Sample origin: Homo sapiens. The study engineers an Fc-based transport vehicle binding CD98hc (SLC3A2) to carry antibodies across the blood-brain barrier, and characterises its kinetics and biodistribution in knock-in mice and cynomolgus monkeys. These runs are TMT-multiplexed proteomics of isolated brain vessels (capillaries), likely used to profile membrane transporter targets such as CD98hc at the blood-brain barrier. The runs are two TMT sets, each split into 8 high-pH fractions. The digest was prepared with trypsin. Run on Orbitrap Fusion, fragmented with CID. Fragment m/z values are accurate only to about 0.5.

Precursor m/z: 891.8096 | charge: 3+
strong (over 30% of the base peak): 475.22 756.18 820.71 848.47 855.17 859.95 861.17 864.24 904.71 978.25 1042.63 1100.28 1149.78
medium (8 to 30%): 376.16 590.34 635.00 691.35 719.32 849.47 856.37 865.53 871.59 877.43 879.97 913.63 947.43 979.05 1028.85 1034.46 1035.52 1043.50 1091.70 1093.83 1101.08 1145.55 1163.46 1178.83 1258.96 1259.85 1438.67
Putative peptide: (tmt)-FRPFYLSQLEESVEEDVK(tmt)
Confidence: very strong, 99%
Precursor error: -1.3 ppm
Backbone bonds with an ion: 10 of 17
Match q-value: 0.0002
Observed mass: 2672.407 Da
Residues the ladder does not order: F1-Q8
Labelled peaks: 978.25 -> b14 2+, 848.47 -> y5, 1100.28 -> b16 2+, 820.71 -> b11 2+, 756.18 -> b10 2+, 864.24 -> b12 2+, 1149.78 -> b17 2+, 475.22 -> y2, 1042.63 -> b15 2+, 376.16 -> y1, 719.32 -> y4, 590.34 -> y3, 1034.46 -> y7, 849.47 -> y5 isotope, 691.35 -> b9 2+, 913.63 -> b13 2+, 947.43 -> y6, 635.00 -> b8 2+, 1163.46 -> y8, 1145.55 -> y8-H2O